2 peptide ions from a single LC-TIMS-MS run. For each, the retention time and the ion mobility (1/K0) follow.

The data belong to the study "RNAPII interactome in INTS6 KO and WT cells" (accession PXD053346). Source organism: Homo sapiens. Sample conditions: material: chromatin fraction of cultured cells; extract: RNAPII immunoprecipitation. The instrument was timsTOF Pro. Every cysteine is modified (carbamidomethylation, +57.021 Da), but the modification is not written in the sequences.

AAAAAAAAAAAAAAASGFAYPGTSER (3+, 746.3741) RT 36.2 min; 1/K0 = 1.022
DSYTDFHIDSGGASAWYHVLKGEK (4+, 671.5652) RT 31.3 min; 1/K0 = 0.878